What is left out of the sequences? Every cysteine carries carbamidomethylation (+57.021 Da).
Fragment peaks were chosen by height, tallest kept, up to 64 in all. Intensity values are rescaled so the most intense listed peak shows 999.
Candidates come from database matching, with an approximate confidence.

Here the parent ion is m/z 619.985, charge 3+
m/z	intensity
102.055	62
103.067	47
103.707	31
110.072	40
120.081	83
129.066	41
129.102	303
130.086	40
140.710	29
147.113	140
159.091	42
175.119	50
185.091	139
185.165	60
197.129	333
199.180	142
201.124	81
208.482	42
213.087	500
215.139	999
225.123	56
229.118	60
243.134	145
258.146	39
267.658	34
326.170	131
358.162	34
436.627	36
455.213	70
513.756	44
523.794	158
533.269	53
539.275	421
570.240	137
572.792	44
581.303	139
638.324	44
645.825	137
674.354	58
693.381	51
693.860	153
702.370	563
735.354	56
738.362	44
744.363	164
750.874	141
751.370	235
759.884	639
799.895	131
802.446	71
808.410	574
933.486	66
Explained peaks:
- y1, 147.113
- y5, 674.354
- y6, 802.446
- y7, 933.486
- y8 2+, 523.794
- y9 2+, 581.303
- y10 2+, 645.825
- y11 2+, 702.370
- y12 2+, 759.884
- y13 2+, 808.410
- y13 3+, 539.275
- b2, 243.134
- b4, 455.213
- y1-H2O, 129.102
- y1-NH3, 130.086
- y2-NH3, 258.146
- y9-NH3 2+, 572.792
- y11-NH3 2+, 693.860
- y12-H2O 2+, 750.874
- y12-NH3 2+, 751.370
- y13-NH3 2+, 799.895
- b2-H2O, 225.123
- a1, 102.055
- a2, 215.139
- internal PD-CO, 185.091
- internal DL-CO, 201.124
- internal PD, 213.087
- internal DL, 229.118
- internal LPD, 326.170
- internal DLE, 358.162
- internal PDLED, 570.240
Potential peptides:
1. ELPDLEDLMKRENQK	very high
Chemical formula: C78H132N22O28S
Calculated monoisotopic mass: 1856.9302 Da
Intensity explained: 82%
Cleavages seen: 10 of 14
Precursor neutral mass: 1856.933 Da

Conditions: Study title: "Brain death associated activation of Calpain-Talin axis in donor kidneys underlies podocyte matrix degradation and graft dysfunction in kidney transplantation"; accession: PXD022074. The biological source of the sample is Homo sapiens. Recorded for this sample: run type: fraction series; material: kidney cortex biopsy, pooled; fraction: gel slice 17. Proteins were subjected to digestion with trypsin. The instrument used was Q Exactive HF.